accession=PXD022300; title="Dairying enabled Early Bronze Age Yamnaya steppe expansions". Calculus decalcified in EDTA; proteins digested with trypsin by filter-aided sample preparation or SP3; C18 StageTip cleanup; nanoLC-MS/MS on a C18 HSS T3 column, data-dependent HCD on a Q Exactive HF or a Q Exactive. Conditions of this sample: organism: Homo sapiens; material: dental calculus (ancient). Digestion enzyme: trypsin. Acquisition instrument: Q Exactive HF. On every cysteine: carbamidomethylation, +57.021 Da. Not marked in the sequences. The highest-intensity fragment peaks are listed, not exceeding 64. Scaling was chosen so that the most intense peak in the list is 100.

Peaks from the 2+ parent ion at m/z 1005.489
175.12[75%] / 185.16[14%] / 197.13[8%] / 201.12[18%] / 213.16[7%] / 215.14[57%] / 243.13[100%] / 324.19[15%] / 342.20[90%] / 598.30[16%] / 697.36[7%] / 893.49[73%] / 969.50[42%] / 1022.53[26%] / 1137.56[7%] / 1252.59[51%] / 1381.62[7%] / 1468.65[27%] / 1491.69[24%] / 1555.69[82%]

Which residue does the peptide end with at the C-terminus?
Arginine, R.

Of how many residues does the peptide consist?
Number of residues: 17.

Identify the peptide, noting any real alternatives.
1. Q(+0.98)IVLSSEN(+0.98)DEPVVM(+15.99)YLR (prob. 98%)

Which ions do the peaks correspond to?
mz,ion
243.13,b2
342.20,b3
1555.69,y13
175.12,y1
893.49,y7
215.14,a2
1252.59,y10
1468.65,y12
1022.53,y8
1491.69,y13-CH4SO
201.12,LS internal
598.30,y4
324.19,b3-H2O
185.16,IV-CO internal
197.13,PV internal
1381.62,y11
1137.56,y9
697.36,y5
213.16,IV internal